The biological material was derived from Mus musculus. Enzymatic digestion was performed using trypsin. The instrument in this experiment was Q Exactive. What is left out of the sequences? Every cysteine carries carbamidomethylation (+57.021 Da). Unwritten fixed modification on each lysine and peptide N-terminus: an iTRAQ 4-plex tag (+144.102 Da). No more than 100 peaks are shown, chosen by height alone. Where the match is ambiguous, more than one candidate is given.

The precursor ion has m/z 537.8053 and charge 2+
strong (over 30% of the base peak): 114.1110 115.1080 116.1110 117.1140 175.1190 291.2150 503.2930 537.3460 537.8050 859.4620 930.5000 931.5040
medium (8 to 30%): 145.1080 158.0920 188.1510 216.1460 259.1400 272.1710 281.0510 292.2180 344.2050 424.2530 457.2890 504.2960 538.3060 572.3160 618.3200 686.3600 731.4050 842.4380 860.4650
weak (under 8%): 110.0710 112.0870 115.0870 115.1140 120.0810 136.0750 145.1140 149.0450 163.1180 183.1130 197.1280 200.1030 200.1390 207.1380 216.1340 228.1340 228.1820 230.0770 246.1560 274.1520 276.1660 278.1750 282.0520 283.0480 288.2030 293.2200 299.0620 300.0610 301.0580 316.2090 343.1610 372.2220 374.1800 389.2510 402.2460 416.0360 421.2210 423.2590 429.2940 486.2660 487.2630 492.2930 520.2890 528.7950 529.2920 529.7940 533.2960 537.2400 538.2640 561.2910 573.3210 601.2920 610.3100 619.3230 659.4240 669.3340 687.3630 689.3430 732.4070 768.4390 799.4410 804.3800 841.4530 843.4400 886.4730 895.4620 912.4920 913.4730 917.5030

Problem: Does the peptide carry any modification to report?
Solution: No modifications to list.

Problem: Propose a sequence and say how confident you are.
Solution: AQIDNLTR (confidence 0.99)

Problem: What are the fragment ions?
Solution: 112.0870 imm R-NH3 | 114.1110 tag reporter | 115.1080 tag reporter | 115.1140 tag reporter | 116.1110 tag reporter | 117.1140 tag reporter | 145.1080 intact tag | 158.0920 y1-NH3+ | 175.1190 y1+ | 188.1510 a1+ | 200.1390 int. NL-CO | 216.1460 b1+ | 228.1340 int. NL | 230.0770 int. DN | 259.1400 y2-NH3+ | 276.1660 y2+ | 316.2090 a2+ | 343.1610 int. IDN | 344.2050 b2+ | 372.2220 y3-NH3+ | 389.2510 y3+ | 429.2940 a3+ | 457.2890 b3+ | 486.2660 y4-NH3+ | 503.2930 y4+ | 504.2960 y4+ M+1 | 528.7950 p-H2O++ | 529.2920 p-NH3++ | 529.7940 p-NH3++ M+1 | 537.8050 p++ | 538.3060 p++ M+1 | 572.3160 b4+ | 573.3210 b4+ M+1 | 601.2920 y5-NH3+ | 618.3200 y5+ | 619.3230 y5+ M+1 | 669.3340 b5-NH3+ | 686.3600 b5+ | 687.3630 b5+ M+1 | 731.4050 y6+ | 732.4070 y6+ M+1 | 799.4410 b6+ | 841.4530 y7-H2O+ | 842.4380 y7-NH3+ | 843.4400 y7-NH3+ M+1 | 859.4620 y7+ | 860.4650 y7+ M+1

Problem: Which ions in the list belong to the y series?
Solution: y1, y2, y3, y4, y5, y6 and y7.

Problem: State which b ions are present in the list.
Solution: b1, b2, b3, b4, b5 and b6.

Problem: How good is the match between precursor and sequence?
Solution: The error is +0.9 ppm relative to the theoretical m/z of 537.8048.

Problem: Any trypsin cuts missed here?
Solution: Count: 0.